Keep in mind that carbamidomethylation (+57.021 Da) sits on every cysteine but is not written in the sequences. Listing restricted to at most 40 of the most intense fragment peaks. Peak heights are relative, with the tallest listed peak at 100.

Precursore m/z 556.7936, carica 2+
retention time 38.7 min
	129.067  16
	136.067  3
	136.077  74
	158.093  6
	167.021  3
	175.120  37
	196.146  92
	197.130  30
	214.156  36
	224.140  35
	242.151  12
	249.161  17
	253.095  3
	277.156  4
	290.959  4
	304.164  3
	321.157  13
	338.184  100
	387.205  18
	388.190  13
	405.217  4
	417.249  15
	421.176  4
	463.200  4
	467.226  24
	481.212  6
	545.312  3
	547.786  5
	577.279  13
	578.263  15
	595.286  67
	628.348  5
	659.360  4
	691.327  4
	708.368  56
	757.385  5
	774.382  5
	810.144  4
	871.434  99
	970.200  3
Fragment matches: 175.120 y1 | 338.184 y2 | 467.226 y3 | 595.286 y4 | 708.368 y5 | 871.434 y6 | 242.151 b2 | 405.217 b3 | 158.093 y1-NH3 | 321.157 y2-NH3 | 577.279 y4-H2O | 578.263 y4-NH3 | 224.140 b2-H2O | 387.205 b3-H2O | 388.190 b3-NH3 | 628.348 b5-H2O | 757.385 b6-H2O | 214.156 a2 | 547.786 prec-H2O 2+ | 249.161 internal-IY-CO | 277.156 internal-IY | 421.176 internal-QEY | 136.077 Imm-Y
Peptide: QIYLQEYR (0.99)
Modifications: none; Chemical formula: C51H77N13O15; Error: +5.8 ppm; Matched intensity: 77%; Protein's organism: Homo sapiens; Order not shown by the fragments: Q1-I2

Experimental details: The sample material stems from Homo sapiens. The protein sample was treated with trypsin for digestion. The peptide ions were fragmented by HCD.